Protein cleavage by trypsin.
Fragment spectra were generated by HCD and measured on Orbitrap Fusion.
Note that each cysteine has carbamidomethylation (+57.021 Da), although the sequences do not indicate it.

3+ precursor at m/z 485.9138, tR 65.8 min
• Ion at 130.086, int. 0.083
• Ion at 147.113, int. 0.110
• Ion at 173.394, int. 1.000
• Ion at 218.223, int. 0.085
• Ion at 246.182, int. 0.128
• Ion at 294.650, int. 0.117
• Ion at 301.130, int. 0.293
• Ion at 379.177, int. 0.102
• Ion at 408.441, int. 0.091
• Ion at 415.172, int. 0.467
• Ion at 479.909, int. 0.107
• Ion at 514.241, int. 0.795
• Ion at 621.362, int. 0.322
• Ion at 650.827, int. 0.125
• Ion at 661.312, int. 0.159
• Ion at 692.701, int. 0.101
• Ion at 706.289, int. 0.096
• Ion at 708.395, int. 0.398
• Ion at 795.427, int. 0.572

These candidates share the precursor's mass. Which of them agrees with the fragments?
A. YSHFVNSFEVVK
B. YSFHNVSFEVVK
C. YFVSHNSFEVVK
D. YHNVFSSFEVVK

Result: D, YHNVFSSFEVVK. Count of matched b and y ions: 4 for A, 4 for B, 4 for C and 9 for D.

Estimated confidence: 99%
Identified fragments: b4 at 514.241, y7 at 795.427, b3 at 415.172, y6 at 708.395, y5 at 621.362, b2 at 301.130, b5 at 661.312, y2 at 246.182, y1 at 147.113, precursor-H2O+++ at 479.909, y1-NH3 at 130.086